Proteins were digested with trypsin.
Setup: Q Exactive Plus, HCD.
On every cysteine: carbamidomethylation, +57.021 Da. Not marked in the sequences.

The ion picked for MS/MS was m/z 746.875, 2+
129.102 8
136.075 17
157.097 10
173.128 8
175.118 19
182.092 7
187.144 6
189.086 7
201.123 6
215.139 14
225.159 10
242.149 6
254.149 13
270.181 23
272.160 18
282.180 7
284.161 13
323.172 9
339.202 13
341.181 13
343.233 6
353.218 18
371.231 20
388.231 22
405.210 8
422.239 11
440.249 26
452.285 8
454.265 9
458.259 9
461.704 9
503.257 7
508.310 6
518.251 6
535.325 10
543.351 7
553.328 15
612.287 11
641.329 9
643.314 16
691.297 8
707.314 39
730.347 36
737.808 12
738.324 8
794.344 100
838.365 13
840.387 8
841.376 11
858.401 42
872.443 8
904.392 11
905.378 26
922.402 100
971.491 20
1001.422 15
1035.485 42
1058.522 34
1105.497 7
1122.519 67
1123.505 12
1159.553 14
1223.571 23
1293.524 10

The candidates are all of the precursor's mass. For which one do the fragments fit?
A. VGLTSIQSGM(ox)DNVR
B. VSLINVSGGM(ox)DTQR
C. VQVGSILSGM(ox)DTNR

A, peptide VGLTSIQSGM(ox)DNVR.

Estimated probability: 99%
Annotation: 129.102 is a2; 157.097 is b2; 173.128 is int SI-CO; 175.118 is y1; 187.144 is int LT-CO; 189.086 is int TS; 201.123 is int SI; 215.139 is int LT; 242.149 is int IQ; 254.149 is int GLT-H2O; 270.181 is b3; 272.160 is int GLT; 343.233 is a4; 353.218 is b4-H2O; 371.231 is b4; 388.231 is y3; 440.249 is b5-H2O; 458.259 is b5; 461.704 is y8^2; 503.257 is y4; 518.251 is y9^2; 553.328 is b6-H2O; 612.287 is y11^2; 643.314 is y6-CH4SO; 707.314 is y6; 730.347 is y7-CH4SO; 794.344 is y7; 858.401 is y8-CH4SO; 904.392 is y8-H2O; 905.378 is y8-NH3; 922.402 is y8; 971.491 is y9-CH4SO; 1035.485 is y9; 1058.522 is y10-CH4SO; 1105.497 is y10-NH3; 1122.519 is y10; 1223.571 is y11